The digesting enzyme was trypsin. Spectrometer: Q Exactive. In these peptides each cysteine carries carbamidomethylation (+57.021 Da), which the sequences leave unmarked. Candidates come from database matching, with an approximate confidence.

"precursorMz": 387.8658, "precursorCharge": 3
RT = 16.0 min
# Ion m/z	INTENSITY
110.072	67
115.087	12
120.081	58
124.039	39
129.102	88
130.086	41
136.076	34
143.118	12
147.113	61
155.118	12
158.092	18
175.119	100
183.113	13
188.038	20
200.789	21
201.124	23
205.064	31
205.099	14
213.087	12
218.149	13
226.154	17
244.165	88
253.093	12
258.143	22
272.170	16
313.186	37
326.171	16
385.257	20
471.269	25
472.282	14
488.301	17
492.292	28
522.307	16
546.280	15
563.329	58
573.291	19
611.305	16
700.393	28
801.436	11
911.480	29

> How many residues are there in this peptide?
The peptide has 10 residues.

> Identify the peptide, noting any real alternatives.
TMQTHAAVFR [secure]

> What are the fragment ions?
110.072: imm H
120.081: imm F
158.092: y1-NH3+
175.119: y1+
205.099: a2+
492.292: y4+
563.329: y5+
700.393: y6+
801.436: y7+
911.480: y8-H2O+

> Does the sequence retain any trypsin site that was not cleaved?
Zero missed sites.

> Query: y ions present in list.
y1, y4, y5, y6 and y7.

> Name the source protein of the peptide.
Succinate dehydrogenase [ubiquinone] flavoprotein subunit, mitochondrial (LOC550667, A0A7M7R990), residues 515 to 524.

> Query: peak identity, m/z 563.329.
m/z 563.329 is assigned as y5+, that is, the last 5 residues (AAVFR), charge 1+.